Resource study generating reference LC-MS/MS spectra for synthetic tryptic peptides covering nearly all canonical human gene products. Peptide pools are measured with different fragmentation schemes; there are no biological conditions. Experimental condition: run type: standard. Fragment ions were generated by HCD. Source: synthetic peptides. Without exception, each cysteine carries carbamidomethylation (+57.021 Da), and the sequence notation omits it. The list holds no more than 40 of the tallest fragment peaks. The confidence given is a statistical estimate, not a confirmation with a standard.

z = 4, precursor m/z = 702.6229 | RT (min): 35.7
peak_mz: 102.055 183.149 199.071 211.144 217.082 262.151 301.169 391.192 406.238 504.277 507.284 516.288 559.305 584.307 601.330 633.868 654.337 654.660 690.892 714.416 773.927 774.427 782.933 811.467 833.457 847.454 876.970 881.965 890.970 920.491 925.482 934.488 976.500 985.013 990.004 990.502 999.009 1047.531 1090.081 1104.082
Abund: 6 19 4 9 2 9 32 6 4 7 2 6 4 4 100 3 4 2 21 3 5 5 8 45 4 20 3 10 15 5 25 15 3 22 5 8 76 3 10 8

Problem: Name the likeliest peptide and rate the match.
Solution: LPLRYPERLQNPSESSEPIPLESR (99%)

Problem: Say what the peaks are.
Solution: [(601.330, "y5"), (999.009, "b17^2"), (811.467, "y7"), (301.169, "y5^2"), (925.482, "b16-18^2"), (690.892, "b11^2"), (847.454, "b14^2"), (183.149, "a2"), (934.488, "b16^2"), (890.970, "b15^2"), (881.965, "b15-18^2"), (262.151, "y2"), (211.144, "b2"), (782.933, "b13^2"), (1104.082, "b19^2"), (990.502, "b17-17^2"), (504.277, "y4"), (391.192, "y3"), (102.055, "E immonium"), (990.004, "b17-18^2"), (774.427, "b13-17^2"), (773.927, "b13-18^2"), (406.238, "y7^2"), (199.071, "int(SE-18)"), (584.307, "y5-17"), (633.868, "b10^2"), (714.416, "y6"), (1047.531, "b18^2"), (217.082, "int(SE)")]

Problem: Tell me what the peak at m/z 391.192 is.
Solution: The ion observed at m/z 391.192 is y3. It represents the last 3 residues (ESR), charge 1+.

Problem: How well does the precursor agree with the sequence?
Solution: Referenced to the computed m/z of 702.6226, the error is +0.4 ppm.

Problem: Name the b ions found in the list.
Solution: b2, b10, b11, b13, b14, b15, b16, b17, b18 and b19.